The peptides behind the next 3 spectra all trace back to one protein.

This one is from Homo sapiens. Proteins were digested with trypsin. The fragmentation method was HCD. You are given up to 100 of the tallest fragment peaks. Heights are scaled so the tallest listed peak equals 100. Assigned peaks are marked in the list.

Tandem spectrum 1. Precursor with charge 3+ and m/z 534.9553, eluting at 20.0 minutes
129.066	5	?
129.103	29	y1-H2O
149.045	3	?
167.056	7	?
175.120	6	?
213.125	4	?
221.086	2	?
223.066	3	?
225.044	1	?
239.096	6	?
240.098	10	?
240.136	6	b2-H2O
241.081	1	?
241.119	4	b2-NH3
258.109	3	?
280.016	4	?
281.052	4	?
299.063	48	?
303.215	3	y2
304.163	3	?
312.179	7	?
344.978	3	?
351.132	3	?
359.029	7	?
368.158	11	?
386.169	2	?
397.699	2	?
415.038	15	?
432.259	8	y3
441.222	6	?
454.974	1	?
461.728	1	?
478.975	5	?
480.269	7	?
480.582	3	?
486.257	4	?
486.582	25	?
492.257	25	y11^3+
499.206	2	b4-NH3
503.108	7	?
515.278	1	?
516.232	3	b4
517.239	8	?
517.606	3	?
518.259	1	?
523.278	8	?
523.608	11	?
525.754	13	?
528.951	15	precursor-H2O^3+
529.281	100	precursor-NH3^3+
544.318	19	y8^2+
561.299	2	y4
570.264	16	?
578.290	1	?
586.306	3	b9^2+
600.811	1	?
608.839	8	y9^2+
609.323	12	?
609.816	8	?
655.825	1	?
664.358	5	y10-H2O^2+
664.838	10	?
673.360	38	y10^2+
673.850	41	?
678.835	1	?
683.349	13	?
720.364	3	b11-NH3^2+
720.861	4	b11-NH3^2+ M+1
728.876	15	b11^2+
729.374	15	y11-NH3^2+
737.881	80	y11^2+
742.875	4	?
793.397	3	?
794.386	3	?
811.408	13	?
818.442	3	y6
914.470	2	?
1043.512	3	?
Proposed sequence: KEEELRKEEERK
Est. probability: 0.99

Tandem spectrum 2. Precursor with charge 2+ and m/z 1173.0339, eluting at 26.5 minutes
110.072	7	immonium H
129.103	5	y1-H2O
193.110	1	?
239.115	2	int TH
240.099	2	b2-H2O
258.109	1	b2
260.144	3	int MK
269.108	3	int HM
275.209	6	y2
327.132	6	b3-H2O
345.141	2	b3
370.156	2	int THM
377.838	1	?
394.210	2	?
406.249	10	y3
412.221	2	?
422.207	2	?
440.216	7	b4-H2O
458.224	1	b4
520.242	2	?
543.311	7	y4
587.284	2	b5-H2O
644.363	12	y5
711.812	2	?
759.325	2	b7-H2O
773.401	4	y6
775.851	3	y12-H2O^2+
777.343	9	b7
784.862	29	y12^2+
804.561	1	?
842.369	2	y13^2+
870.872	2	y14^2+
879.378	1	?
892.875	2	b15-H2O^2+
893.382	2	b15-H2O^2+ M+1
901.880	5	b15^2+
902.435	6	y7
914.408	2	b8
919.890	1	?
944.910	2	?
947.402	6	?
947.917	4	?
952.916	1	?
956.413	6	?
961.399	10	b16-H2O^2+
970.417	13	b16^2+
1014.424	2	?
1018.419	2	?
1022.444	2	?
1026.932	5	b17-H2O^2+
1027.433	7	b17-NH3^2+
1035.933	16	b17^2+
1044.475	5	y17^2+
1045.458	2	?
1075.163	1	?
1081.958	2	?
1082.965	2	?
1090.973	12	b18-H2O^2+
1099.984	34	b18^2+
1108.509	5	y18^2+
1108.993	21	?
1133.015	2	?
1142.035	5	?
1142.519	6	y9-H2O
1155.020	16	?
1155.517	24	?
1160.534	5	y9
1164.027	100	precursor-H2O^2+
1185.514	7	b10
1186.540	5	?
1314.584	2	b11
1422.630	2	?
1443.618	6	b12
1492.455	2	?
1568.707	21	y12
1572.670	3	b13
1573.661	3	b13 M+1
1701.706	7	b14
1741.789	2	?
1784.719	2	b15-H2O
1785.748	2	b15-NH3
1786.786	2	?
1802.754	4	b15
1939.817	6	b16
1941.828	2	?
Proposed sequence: EQSIFGDHRDEEEETHMKK
Est. probability: 0.99

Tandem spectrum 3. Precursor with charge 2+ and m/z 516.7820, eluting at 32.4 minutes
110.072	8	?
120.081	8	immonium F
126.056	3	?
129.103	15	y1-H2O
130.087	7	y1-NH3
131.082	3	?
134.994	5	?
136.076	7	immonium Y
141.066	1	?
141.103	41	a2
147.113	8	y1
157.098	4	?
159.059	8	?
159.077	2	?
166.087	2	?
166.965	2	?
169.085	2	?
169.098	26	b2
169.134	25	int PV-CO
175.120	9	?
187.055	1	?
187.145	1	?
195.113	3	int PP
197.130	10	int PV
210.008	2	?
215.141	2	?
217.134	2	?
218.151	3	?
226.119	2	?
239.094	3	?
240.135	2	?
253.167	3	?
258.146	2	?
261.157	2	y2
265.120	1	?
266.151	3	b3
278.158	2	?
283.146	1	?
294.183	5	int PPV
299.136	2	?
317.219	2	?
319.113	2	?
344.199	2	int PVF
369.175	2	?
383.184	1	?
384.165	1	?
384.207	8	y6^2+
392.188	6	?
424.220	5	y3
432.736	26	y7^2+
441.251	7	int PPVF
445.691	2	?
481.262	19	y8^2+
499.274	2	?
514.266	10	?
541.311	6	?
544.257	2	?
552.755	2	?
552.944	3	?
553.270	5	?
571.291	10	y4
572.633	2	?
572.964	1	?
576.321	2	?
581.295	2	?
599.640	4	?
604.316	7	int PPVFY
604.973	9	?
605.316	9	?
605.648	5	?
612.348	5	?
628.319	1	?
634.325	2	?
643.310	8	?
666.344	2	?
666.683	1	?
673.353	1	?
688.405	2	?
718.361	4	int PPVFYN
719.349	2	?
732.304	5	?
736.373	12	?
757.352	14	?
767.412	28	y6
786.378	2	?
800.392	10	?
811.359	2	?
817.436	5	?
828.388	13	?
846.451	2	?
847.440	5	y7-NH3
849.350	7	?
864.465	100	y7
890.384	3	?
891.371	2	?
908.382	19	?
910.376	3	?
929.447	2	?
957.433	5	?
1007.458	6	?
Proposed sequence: APPPVFYNK
Est. probability: 0.99

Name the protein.
Drebrin (DBN1, Q16643).

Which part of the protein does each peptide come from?
KEEELRKEEERK (186-197), EQSIFGDHRDEEEETHMKK (253-271), APPPVFYNK (616-624).

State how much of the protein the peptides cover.
40 of 649 residues covered (6%).